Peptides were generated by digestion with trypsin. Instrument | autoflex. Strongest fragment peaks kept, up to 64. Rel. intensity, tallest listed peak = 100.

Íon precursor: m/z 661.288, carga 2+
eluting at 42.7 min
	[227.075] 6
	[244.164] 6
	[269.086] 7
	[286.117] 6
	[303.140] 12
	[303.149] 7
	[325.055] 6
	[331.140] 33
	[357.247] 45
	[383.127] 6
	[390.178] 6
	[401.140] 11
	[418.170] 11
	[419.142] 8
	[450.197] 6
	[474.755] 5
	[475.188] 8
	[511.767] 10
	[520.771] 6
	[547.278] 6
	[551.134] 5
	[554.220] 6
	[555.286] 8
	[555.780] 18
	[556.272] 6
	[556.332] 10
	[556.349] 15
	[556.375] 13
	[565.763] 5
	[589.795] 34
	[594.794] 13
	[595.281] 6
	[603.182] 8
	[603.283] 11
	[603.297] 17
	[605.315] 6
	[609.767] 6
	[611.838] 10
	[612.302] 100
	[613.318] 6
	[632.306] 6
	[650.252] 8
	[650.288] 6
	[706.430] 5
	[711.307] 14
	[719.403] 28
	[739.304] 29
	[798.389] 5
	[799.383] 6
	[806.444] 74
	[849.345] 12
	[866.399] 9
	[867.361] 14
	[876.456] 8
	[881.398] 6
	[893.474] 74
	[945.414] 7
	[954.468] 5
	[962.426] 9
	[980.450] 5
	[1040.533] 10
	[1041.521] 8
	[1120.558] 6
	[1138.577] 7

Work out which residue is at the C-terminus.
Residue: lysine (K).

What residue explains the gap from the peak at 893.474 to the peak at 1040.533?
That is a gap of 147.059, so it matches phenylalanine (F) (residue mass 147.068).

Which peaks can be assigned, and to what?
ion	m/z
y2+	244.164
b3-H3PO4+	331.140
y3+	357.247
b4-H3PO4+	418.170
SYAQ internal	450.197
y9-H2O++	511.767
y9++	520.771
y10-H3PO4++	555.286
y5+	556.349
b5+	603.182
p-H3PO4++	612.302
y6+	719.403
b7-H3PO4+	739.304
y7+	806.444
b8-H3PO4+	867.361
y8-NH3+	876.456
y8+	893.474
b9-H3PO4+	980.450
y9+	1040.533

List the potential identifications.
NS(+79.97)FSSYAQLPK - 99%